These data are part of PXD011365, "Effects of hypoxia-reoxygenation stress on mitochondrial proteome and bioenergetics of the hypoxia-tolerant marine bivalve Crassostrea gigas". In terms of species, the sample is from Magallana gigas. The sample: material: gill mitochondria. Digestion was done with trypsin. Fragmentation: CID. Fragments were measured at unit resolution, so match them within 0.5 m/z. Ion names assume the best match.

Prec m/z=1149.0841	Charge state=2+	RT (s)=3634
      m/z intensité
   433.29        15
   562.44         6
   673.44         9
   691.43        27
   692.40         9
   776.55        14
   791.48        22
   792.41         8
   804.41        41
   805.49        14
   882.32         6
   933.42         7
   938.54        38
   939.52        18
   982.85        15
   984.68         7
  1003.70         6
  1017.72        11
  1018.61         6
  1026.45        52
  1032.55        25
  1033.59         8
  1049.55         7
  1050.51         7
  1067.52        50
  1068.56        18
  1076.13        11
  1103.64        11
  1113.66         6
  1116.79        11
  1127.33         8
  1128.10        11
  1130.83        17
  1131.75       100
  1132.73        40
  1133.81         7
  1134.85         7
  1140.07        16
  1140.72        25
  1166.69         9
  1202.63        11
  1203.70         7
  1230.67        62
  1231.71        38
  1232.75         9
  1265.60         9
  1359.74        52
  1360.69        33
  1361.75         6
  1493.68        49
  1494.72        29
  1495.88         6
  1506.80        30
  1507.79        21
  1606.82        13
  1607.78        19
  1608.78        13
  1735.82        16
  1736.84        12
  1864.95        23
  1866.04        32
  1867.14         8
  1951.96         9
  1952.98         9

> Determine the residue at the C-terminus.
Lysine, i.e. K.

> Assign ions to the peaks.
y4: 433.29
y5: 562.44
y7: 791.48
y8: 938.54
y9: 1067.52
y10: 1166.69
y11: 1265.60
y13: 1493.68
y14: 1606.82
y15^2: 882.32
y17^2: 982.85
y18^2: 1026.45
b6: 691.43
b7: 804.41
b9: 1032.55
b10: 1131.75
b11: 1230.67
b12: 1359.74
b13: 1506.80
b14: 1607.78
b15: 1735.82
b16: 1864.95
b17: 1951.96
y9-H2O: 1049.55
y9-NH3: 1050.51
b6-H2O: 673.44
b10-H2O: 1113.66
a7: 776.55
a10: 1103.64
a11: 1202.63
parent-H2O^2: 1140.07
b6 13C: 692.40
y7 13C: 792.41
b7 13C: 805.49
y8 13C: 939.52
b9 13C: 1033.59
y9 13C: 1068.56
b10 13C: 1132.73
b11 13C: 1231.71
b12 13C: 1360.69
y13 13C: 1494.72
b13 13C: 1507.79
b14 13C: 1608.78
b15 13C: 1736.84
b16 13C: 1866.04
b17 13C: 1952.98

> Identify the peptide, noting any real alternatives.
FVSSNRLPMVVEFTQESAQK 0.99

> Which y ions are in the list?
y4, y5, y7, y8, y9, y10, y11, y13, y14, y15, y17 and y18.